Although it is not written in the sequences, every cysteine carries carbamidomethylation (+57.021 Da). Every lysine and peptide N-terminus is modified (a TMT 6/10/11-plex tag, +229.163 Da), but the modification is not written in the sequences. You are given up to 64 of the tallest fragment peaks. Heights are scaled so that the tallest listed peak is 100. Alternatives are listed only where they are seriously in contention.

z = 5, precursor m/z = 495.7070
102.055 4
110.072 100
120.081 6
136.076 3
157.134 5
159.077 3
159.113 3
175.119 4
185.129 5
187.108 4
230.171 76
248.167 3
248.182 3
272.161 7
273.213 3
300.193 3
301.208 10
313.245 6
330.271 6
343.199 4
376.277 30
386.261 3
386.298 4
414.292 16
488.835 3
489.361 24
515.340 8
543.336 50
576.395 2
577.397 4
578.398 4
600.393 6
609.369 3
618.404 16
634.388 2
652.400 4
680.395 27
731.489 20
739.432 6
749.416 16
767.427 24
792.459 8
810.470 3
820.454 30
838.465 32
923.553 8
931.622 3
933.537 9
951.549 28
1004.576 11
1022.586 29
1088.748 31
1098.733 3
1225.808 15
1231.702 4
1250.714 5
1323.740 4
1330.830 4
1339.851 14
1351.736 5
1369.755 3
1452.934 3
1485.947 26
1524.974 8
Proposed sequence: ALEHSALAINHKLEIK (prob. 99%)
Mods: only the fixed ones | Molecular formula: C104[13C]12H195N26[15N]3O29 | Bonds covered: 15 of 15 | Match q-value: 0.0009 | Protein's organism: Homo sapiens | Observed mass: 2473.499 Da | Stretches of unproven order: none
Labelled peaks: 110.072 H immonium, 230.171 tag ion, 543.336 b3, 838.465 b6, 1088.748 y5, 376.277 y1, 820.454 b6-H2O, 1022.586 b8, 951.549 b7, 680.395 b4, 489.361 y2, 767.427 b5, 731.489 y4, 618.404 y3, 749.416 b5-H2O, 414.292 b2, 1225.808 y6, 1339.851 y7, 1004.576 b8-H2O, 301.208 b1, 933.537 b7-H2O, 515.340 a3, 923.553 a7, 272.161 int. SAL, 600.393 y3-H2O, 739.432 a5, 185.129 int. AL, 157.134 int. AL-CO, 1231.702 b10-H2O, 652.400 a4, 343.199 int. SALA, 102.055 E immonium, 386.298 a2, 1369.755 b11-NH3, 159.077 int. SA, 810.470 a6, 609.369 int. NHK, 273.213 a1, 1452.934 y8

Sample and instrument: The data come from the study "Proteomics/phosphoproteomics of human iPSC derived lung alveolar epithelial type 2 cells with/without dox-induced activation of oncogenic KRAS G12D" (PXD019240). Organism: Homo sapiens. Sample details: strain: iPSC line with NKX2-1 GFP and SFTPC tdTomato reporters; material: iPSC-derived alveolar epithelial type 2 cells; genotype: doxycycline-inducible KRAS G12D in AAVS1; extract: whole proteome; tmt mix: doxycycline vs vehicle. Digestion protease: trypsin. Data acquired on Q Exactive HF-X. The peak lists were processed by MaxQuant, which moves fragments of known charge to their 1+ m/z.